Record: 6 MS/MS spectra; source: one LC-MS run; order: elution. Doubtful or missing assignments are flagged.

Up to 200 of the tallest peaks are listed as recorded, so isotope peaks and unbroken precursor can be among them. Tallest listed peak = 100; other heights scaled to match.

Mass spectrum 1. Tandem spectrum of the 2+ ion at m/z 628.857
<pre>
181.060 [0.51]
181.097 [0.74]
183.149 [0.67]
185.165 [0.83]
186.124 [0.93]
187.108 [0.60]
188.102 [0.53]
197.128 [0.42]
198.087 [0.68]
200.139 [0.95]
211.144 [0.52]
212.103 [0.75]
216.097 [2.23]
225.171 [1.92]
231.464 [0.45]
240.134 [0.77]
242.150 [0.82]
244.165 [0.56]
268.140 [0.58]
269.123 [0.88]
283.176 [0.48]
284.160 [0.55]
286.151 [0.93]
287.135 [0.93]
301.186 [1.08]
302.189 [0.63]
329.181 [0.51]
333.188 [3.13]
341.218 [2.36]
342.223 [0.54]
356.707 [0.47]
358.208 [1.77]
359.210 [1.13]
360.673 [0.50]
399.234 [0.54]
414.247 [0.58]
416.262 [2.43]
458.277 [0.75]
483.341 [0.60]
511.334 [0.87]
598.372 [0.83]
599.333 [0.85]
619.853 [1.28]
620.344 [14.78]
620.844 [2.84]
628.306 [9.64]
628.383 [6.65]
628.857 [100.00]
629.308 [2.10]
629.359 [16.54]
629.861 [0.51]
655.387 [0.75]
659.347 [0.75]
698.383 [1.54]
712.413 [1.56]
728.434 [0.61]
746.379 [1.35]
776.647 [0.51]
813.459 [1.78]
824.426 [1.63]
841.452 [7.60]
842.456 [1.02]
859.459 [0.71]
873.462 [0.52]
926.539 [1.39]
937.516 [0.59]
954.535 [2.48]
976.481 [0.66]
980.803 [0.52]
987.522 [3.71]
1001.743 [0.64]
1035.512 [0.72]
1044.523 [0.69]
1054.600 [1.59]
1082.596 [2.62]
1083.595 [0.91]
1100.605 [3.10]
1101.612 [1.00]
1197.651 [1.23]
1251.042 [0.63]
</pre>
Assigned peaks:
m/z 416.262: y3
m/z 659.347: y6
m/z 746.379: y7
m/z 859.459: y8
m/z 987.522: y10
m/z 1100.605: y11
m/z 511.334: b5
m/z 598.372: b6
m/z 655.387: b7
m/z 712.413: b8
m/z 356.707: b8^2
m/z 841.452: b9
m/z 954.535: b10
m/z 1082.596: b11
m/z 286.151: y2-NH3
m/z 399.234: y3-NH3
m/z 824.426: b9-NH3
m/z 937.516: b10-NH3
m/z 483.341: a5
m/z 813.459: a9
m/z 926.539: a10
m/z 1054.600: a11
m/z 619.853: precursor-H2O^2
m/z 620.344: precursor-NH3^2
m/z 628.857: precursor^2
m/z 242.150: internal LQ
m/z 329.181: internal GALS
m/z 620.844: precursor-NH3^2 isotope
m/z 629.359: precursor^2 isotope
m/z 629.861: precursor^2 2nd isotope
m/z 842.456: b9 isotope
m/z 1083.595: b11 isotope
m/z 1101.612: y11 isotope
Match: RIGALSGGELQR
How sure: very strong

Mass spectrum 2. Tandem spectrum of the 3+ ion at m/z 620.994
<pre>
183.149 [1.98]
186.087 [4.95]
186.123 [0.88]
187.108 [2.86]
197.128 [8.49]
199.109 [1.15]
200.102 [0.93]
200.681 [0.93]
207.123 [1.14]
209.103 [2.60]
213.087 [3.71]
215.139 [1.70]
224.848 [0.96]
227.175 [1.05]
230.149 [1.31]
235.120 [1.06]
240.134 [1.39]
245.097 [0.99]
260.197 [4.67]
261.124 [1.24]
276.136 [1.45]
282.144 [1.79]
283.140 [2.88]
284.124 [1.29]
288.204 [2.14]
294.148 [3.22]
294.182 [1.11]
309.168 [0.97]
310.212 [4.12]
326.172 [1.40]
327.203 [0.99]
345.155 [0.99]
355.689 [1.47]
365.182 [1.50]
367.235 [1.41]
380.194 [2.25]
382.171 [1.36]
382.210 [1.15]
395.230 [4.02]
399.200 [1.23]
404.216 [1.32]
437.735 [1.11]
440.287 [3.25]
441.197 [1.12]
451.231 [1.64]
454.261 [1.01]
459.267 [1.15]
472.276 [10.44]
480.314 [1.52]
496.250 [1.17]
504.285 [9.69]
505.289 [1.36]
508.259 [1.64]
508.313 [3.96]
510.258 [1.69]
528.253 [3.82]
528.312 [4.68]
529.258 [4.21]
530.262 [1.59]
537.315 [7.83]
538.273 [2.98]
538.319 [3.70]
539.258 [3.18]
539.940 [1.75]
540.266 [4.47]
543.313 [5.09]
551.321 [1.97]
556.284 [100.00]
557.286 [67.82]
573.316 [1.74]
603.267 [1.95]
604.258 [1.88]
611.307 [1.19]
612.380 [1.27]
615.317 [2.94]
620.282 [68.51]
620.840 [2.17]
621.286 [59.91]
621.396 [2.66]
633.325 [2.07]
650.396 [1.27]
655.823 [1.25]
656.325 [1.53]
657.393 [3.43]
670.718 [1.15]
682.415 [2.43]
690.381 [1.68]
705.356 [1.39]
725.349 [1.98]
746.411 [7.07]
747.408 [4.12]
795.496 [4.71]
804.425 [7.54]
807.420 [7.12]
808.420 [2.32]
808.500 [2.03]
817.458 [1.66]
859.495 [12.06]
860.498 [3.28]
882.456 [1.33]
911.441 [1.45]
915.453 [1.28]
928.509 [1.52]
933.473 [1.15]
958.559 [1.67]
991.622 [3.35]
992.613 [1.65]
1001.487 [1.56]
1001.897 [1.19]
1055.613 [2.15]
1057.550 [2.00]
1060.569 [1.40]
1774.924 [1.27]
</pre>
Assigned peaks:
m/z 260.197: y2
m/z 472.276: y4
m/z 543.313: y5
m/z 690.381: y6
m/z 804.425: y8
m/z 933.473: y9
m/z 725.349: y15^2
m/z 657.393: b7
m/z 928.509: b10
m/z 1057.550: b11
m/z 454.261: y4-H2O
m/z 915.453: y9-H2O
m/z 615.317: precursor-NH3^3
Match: LKGLSTGVGDEGGFAPDLK
How sure: strong
Apparently also in the isolation window: ANPVLLEPIM[+15.9949]K, 2+, precursor 620.85. Ions: b2 186.087, b3 283.140, y2 294.148, b4 382.210, y4 504.285, y5 633.325, y6 746.411, y7 859.495, y8 958.559, y9 1055.613

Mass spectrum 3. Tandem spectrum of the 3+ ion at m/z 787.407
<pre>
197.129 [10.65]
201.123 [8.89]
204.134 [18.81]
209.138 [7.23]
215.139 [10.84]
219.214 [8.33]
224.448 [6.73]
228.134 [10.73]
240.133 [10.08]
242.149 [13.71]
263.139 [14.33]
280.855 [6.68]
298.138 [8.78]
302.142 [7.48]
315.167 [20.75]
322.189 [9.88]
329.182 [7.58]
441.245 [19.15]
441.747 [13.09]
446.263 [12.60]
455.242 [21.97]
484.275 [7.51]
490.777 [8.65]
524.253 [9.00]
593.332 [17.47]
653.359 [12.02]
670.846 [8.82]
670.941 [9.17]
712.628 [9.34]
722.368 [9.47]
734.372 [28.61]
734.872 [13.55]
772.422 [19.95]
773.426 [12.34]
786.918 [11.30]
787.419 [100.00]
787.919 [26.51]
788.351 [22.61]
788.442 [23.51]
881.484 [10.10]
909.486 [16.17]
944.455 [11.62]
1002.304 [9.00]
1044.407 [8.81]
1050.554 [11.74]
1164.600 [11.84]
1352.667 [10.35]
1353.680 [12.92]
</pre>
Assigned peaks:
m/z 204.134: y2
m/z 446.263: y4
m/z 593.332: y5
m/z 722.368: y6
m/z 1050.554: y10
m/z 1164.600: y12
m/z 1352.667: y14
m/z 242.149: b3
m/z 329.182: b4
m/z 772.422: b8
m/z 909.486: b9
m/z 455.242: b9^2
m/z 315.167: y3-H2O
m/z 653.359: b7-H2O
m/z 881.484: a9
m/z 201.123: internal LS
m/z 773.426: b8 isotope
m/z 1353.680: y14 isotope
Match: AGLSDKVTHVSTGGGASLEFLEGK
How sure: strong

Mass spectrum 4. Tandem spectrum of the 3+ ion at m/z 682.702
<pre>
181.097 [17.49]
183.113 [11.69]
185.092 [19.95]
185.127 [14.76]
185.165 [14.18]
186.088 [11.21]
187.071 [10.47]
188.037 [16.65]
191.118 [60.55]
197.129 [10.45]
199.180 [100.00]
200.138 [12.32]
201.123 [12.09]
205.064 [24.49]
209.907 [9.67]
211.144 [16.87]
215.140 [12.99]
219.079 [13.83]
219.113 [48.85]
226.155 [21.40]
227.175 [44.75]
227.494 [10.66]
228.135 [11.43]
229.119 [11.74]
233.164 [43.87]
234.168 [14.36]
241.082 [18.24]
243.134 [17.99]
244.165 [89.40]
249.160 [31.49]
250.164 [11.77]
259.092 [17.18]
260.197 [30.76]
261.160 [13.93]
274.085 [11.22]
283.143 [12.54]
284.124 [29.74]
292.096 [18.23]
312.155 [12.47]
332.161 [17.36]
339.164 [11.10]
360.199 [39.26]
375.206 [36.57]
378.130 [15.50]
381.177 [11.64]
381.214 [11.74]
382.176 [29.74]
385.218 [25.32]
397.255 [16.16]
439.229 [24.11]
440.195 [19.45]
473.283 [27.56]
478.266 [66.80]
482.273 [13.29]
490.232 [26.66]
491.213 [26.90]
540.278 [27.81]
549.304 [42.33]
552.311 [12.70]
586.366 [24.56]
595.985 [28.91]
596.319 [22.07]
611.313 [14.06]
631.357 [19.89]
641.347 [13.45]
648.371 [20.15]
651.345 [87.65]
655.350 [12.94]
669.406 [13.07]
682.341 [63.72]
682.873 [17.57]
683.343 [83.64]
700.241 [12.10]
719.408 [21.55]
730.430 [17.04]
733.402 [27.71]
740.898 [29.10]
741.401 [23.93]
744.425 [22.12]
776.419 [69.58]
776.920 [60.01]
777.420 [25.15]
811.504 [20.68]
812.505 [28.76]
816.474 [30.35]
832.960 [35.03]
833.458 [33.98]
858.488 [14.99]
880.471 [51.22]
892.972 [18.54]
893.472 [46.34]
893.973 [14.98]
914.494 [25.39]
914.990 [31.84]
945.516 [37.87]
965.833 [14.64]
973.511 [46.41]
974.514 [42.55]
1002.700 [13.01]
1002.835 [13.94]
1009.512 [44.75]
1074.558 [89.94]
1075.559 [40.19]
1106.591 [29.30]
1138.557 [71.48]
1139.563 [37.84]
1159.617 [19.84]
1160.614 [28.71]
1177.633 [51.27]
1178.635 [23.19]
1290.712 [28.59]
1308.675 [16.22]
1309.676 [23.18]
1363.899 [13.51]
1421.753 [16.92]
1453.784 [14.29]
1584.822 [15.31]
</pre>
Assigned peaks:
m/z 244.165: y2
m/z 375.206: y3
m/z 490.232: y4
m/z 478.266: y9^2
m/z 740.898: y14^2
m/z 776.419: y15^2
m/z 832.960: y16^2
m/z 914.494: y17^2
m/z 219.113: b2
m/z 382.176: b3
m/z 226.155: y2-H2O
m/z 191.118: a2
m/z 655.350: internal PVLVDM
m/z 741.401: y14^2 isotope
m/z 776.920: y15^2 isotope
m/z 777.420: y15^2 2nd isotope
m/z 833.458: y16^2 isotope
m/z 914.990: y17^2 isotope
Match: AFYLATNGRPGPVLVDMPK
How sure: strong

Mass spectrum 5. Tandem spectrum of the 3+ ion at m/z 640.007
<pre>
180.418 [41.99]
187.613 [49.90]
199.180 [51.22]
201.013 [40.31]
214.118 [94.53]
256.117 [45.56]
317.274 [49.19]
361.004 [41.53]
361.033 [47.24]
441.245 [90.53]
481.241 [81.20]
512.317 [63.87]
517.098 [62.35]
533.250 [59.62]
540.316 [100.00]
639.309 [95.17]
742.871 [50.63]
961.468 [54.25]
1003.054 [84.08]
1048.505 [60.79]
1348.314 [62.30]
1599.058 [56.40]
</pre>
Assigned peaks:
m/z 961.468: y8
m/z 481.241: y8^2
m/z 1048.505: y9
m/z 214.118: b2
Match: VNIPSFLVSPGDQIEFR
How sure: weak

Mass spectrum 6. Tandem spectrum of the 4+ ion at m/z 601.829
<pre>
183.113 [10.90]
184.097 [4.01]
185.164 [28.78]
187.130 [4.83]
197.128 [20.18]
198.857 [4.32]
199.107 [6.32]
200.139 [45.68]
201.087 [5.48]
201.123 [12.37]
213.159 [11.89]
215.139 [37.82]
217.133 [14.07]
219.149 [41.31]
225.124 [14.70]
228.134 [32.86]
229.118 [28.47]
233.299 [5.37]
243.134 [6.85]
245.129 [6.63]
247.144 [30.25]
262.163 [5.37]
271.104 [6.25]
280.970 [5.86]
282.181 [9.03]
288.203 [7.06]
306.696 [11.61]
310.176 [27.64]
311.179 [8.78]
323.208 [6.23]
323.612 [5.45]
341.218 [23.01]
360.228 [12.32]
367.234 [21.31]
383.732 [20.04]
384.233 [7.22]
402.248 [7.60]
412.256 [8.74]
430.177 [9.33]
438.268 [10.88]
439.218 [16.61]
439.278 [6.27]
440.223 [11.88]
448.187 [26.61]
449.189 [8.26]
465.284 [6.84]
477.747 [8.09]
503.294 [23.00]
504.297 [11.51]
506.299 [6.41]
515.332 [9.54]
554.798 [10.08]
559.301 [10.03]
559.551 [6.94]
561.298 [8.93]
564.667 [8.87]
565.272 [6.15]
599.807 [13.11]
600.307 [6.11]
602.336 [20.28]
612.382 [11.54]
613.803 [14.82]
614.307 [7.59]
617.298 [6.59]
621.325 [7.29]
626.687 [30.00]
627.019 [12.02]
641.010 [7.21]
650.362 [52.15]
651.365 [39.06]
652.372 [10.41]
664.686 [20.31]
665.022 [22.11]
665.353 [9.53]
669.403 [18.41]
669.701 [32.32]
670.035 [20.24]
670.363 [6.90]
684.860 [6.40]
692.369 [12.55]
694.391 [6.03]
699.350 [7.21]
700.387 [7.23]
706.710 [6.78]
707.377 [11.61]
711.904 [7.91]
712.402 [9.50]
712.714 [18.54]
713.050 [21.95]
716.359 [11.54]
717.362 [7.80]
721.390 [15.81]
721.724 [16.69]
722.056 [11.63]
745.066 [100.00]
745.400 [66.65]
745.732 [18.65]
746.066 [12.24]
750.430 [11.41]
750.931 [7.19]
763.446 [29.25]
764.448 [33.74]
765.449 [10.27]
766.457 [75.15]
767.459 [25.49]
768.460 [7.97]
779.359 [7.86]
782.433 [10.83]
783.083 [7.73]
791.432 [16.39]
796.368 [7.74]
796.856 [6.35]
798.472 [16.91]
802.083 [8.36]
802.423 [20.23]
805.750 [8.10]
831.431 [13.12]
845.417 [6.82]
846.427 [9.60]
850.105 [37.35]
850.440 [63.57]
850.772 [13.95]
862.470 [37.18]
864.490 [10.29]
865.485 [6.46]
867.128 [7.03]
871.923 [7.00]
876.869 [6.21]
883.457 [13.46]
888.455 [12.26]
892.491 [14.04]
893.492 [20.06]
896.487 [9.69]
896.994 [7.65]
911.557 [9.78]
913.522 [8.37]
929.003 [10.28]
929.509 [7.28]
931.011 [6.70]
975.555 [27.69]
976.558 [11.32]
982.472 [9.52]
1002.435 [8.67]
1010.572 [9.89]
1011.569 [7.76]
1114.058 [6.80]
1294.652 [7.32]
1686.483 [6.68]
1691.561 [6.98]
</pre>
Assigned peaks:
m/z 515.332: y5
m/z 612.382: y6
m/z 306.696: y6^2
m/z 669.403: y7
m/z 766.457: y8
m/z 383.732: y8^2
m/z 913.522: y9
m/z 1010.572: y10
m/z 782.433: y14^2
m/z 896.487: y16^2
m/z 641.010: y17^3
m/z 664.686: y18^3
m/z 721.390: y20^3
m/z 243.134: b2
m/z 750.430: y14-CH4SO^2
m/z 864.490: y16-CH4SO^2
m/z 225.124: b2-H2O
m/z 215.139: a2
m/z 384.233: y8^2 isotope
m/z 665.022: y18^3 isotope
m/z 665.353: y18^3 2nd isotope
m/z 721.724: y20^3 isotope
m/z 722.056: y20^3 2nd isotope
m/z 750.931: y14-CH4SO^2 isotope
m/z 767.459: y8 isotope
m/z 768.460: y8 2nd isotope
m/z 896.994: y16^2 isotope
m/z 1011.569: y10 isotope
Match: ELGIAEDILM[+15.9949]RHPFPGPGLAVR
How sure: strong

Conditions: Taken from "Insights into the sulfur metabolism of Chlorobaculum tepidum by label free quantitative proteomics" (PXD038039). Biological source: Chlorobaculum tepidum TLS. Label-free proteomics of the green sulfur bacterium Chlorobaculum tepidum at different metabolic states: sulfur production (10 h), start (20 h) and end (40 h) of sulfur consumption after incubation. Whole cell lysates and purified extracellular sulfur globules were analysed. Conditions of this sample: material: whole cell lysate; time: 40 hours post incubation. Enzymatic digestion was performed using trypsin. Fragmentation was done with HCD.